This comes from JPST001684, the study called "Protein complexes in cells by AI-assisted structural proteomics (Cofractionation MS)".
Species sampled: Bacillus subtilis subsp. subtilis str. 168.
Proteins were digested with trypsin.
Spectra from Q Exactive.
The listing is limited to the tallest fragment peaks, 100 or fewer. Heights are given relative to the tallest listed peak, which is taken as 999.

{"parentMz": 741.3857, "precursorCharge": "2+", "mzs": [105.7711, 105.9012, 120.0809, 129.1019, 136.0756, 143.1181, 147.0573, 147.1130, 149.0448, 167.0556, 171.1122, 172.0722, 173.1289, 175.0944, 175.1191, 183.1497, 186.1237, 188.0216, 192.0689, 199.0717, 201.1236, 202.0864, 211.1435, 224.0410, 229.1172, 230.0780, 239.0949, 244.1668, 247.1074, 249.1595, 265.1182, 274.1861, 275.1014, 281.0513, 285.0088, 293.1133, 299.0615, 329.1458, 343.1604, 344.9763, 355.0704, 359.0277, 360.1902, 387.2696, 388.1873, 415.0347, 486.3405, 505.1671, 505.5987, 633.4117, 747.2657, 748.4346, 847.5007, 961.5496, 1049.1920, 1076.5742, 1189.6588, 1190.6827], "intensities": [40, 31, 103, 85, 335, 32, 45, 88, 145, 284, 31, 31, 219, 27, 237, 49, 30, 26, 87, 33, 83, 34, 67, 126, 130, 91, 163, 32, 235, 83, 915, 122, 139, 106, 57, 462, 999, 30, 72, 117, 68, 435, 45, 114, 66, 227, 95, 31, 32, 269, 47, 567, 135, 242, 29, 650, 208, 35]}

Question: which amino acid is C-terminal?
R, that is, arginine.

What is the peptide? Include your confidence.
EYIDNVDFVIVR
Certainty: very high, 99%

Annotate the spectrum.
y1 at 175.12; y2 at 274.19; y3 at 387.27; y4 at 486.34; y5 at 633.41; y6 at 748.43; y7 at 847.50; y8 at 961.55; y9 at 1076.57; y10 at 1189.66; b2 at 293.11; b2-H2O at 275.10; b3-H2O at 388.19; a2 at 265.12; internal-ID-CO at 201.12; internal-ID at 229.12; internal-DN at 230.08; internal-DNV at 329.15; internal-IDN at 343.16; immonium F at 120.08; immonium Y at 136.08